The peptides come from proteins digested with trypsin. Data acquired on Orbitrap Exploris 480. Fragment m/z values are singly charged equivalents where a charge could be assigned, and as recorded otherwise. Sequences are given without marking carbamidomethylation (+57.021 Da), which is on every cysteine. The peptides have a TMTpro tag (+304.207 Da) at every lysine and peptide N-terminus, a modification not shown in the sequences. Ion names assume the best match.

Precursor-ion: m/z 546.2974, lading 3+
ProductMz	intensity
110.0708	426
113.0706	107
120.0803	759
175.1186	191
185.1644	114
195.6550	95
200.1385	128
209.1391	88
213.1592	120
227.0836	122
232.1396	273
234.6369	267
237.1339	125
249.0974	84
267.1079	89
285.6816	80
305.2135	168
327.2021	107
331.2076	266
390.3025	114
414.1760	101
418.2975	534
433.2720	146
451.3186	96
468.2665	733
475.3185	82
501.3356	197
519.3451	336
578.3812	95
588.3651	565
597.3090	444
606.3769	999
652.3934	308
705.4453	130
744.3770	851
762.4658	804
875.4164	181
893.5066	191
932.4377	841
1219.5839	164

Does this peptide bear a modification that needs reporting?
No modification to report.

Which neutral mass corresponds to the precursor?
Computed: 1635.870 Da. Method: (m/z − 1.00728) × 3.

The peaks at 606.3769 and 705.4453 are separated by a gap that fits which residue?
The spacing comes out at 99.0684. That corresponds to valine (V), residue mass 99.0684.

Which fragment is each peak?
110.0708 (imm H); 120.0803 (imm F); 175.1186 (y1+); 209.1391 (int HV-CO); 232.1396 (y2+); 234.6369 (y4++); 237.1339 (int HV); 249.0974 (int EH-H2O); 267.1079 (int EH); 305.2135 (whole tag); 331.2076 (y3+); 390.3025 (a1+); 414.1760 (int FEH); 418.2975 (b1+); 468.2665 (y4+); 501.3356 (b2-H2O+); 519.3451 (b2+); 578.3812 (a3+); 588.3651 (b3-H2O+); 597.3090 (y5+); 606.3769 (b3+); 705.4453 (b4+); 744.3770 (y6+); 762.4658 (b5+); 875.4164 (y7+); 893.5066 (b6+); 932.4377 (y8+); 1219.5839 (y11+)

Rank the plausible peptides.
ITSVGMFEHVGR
Assignment confidence: very strong
Alternative assignments: -

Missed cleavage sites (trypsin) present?
Count: 0.

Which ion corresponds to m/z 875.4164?
The signal at m/z 875.4164 corresponds to y7+, namely the last 7 residues (MFEHVGR), charge 1+.

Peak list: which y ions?
y1, y2, y3, y4, y5, y6, y7, y8 and y11.

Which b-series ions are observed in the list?
b1, b2, b3, b4, b5 and b6.